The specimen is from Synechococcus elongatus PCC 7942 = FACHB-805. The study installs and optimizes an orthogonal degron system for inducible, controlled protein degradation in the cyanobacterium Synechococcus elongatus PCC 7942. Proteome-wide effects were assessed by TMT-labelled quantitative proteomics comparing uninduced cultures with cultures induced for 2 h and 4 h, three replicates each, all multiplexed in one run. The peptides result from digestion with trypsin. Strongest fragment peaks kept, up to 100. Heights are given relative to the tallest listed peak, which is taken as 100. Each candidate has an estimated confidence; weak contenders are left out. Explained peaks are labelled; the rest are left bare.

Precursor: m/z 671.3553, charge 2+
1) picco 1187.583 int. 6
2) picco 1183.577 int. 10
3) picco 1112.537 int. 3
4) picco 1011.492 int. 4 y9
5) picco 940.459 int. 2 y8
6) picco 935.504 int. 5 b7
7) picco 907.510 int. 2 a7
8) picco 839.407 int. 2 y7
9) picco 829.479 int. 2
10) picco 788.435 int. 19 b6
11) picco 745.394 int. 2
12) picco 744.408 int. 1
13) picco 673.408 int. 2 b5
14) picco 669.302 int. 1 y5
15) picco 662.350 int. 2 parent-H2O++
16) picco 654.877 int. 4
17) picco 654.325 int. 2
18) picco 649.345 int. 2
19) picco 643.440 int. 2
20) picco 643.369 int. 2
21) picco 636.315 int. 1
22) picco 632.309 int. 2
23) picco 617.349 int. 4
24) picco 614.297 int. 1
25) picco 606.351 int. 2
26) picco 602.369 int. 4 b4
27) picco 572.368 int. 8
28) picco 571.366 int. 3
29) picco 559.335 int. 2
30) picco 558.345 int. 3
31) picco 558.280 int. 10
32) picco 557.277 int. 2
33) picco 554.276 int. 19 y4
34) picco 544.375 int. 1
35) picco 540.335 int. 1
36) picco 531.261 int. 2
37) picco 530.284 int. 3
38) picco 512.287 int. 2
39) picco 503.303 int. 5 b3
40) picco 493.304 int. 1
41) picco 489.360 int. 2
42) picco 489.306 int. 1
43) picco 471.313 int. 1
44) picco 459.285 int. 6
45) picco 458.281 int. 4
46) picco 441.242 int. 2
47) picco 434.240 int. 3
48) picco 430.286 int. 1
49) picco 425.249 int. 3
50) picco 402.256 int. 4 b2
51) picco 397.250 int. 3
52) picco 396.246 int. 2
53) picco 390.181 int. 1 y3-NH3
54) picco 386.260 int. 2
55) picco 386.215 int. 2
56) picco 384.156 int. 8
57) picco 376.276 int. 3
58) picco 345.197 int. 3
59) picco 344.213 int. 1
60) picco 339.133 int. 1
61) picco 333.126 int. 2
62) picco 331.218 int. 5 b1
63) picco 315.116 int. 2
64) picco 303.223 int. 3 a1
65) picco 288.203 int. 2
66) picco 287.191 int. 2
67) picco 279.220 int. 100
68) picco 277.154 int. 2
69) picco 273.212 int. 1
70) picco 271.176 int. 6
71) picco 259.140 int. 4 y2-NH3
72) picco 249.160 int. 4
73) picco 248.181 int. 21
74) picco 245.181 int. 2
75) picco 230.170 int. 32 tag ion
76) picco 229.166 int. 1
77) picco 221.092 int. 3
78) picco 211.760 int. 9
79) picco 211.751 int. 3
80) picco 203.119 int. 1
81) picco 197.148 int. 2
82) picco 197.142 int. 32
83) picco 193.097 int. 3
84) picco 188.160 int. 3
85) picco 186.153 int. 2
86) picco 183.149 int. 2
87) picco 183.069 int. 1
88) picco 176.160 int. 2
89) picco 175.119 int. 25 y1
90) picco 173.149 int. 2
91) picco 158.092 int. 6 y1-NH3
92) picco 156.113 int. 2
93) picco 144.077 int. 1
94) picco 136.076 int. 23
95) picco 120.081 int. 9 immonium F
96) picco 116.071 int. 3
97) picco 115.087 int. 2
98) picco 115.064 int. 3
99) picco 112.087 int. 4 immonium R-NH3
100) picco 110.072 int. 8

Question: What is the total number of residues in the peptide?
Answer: A total of 10 residues.

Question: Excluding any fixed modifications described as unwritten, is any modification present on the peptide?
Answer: Yes. Modification entry: a TMT 6/10/11-plex tag on the N-terminus.

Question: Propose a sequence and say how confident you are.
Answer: (tmt)-TATVADFMTR, almost certain

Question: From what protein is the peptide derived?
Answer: CBS (SEM0025, Q8GJL5), residues 2 to 11.

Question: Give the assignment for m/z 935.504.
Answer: The peak at m/z 935.504 is assigned to b7, which represents the first 7 residues (TATVADF), charge 1+.

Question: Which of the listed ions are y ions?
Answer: y1, y4, y5, y7, y8 and y9.

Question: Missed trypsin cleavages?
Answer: Zero missed sites.